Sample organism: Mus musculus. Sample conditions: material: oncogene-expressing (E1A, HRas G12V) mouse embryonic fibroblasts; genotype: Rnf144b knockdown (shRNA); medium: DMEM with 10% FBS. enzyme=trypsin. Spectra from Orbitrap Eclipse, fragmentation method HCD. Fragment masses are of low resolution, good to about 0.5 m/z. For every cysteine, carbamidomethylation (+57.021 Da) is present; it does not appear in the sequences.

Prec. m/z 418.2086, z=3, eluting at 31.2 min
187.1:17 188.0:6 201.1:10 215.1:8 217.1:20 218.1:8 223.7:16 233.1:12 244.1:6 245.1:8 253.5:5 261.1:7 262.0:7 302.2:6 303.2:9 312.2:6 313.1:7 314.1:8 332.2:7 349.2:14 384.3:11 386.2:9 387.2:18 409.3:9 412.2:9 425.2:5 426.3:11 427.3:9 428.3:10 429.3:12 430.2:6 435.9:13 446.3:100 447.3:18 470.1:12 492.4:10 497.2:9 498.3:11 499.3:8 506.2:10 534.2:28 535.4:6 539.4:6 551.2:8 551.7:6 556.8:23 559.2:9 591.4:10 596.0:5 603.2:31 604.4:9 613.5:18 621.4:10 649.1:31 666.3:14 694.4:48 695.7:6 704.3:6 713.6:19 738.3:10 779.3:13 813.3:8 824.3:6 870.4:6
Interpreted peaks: y3 (349.2); y4 (446.3); y4^2+ (223.7); b3 (387.2); b4 (534.2); b5 (694.4); y2-18 (244.1); y2-17 (245.1); y3-17 (332.2); y4-18 (428.3); y4-17 (429.3); y4 M+1 (447.3); b4 M+1 (535.4)
Possible sequences:
* RETFCLPSSR: 0.99
Modifications: only the fixed ones; Chemical formula: C52H85N17O17S; Precursor mass error: +0.8 ppm; Matched intensity: 35%; Taxon: Mus musculus; Residues whose order the peaks leave open: R1-T3, S8-R10